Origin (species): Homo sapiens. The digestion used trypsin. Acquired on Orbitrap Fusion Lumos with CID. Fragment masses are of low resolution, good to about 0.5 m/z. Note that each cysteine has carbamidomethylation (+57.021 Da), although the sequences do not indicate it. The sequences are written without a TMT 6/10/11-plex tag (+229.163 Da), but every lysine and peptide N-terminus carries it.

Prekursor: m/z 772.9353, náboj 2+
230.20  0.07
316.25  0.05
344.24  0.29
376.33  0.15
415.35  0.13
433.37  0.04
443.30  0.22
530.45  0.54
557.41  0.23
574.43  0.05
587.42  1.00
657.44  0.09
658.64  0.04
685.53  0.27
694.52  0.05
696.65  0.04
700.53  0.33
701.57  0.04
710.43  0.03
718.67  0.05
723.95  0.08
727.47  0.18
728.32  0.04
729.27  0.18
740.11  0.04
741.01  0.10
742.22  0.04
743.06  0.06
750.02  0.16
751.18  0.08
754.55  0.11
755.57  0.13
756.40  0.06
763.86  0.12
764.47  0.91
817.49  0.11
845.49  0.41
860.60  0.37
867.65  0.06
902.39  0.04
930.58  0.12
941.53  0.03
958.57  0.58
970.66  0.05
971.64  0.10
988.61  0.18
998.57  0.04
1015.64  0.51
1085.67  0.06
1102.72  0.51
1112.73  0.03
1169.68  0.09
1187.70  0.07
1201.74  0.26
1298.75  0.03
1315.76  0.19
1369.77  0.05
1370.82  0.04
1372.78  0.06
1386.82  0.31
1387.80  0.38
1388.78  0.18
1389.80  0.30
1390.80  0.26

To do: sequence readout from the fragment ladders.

Precursor m/z 772.9353, charge 2+, neutral mass 1543.856 Da.

The y series is read from the C-terminus and starts from water plus a proton (19.018):
y1 376.33: +357.31 = K(+229.16)
y2 433.37: +57.04 = G
y3 530.45: +97.08 = P
y4 587.42: +56.97 = G
y5 700.53: +113.11 = L/I
y6 860.60: +160.07 = C(+57.02)
y7 988.61: +128.01 = Q
y8 1102.72: +114.11 = N
y9 1201.74: +99.02 = V
Gap from the last y ion to MH+: 343.12 = N with the terminal +229.16

We read the b series from the N-terminus, starting from a proton (1.007):
b1 344.24: +343.23 = N with the terminal +229.16
b2 443.30: +99.06 = V
b3 557.41: +114.11 = N
b4 685.53: +128.12 = Q
b5 845.49: +159.96 = C(+57.02)
b6 958.57: +113.08 = L/I
b7 1015.64: +57.07 = G
b8 1112.73: +97.09 = P
b9 1169.68: +56.95 = G
From the end of the b ladder to the whole peptide (MH+, less water): 357.17 = K(+229.16)

Answer: the peptide is NVNQCLGPGK, with calculated mass 1543.855 Da. The steps do not tell L from I, so the letters chosen there are not shown by the ladders.

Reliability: 0.99
Assigned peaks:
y1 376.33
y2 433.37
y3 530.45
y4 587.42
y5 700.53
y6 860.60
y7 988.61
y8 1102.72
y9 1201.74
b1 344.24
b2 443.30
b3 557.41
b4 685.53
b5 845.49
b6 958.57
b7 1015.64
b8 1112.73
b9 1169.68
y7-H2O 970.66
y7-NH3 971.64
y8-NH3 1085.67
b6-NH3 941.53
b7-NH3 998.57
a1 316.25
a4 657.44
a5 817.49
a6 930.58
a2 or y2-H2O 415.35
precursor-H2O²⁺ 763.86
y5 M+1 701.57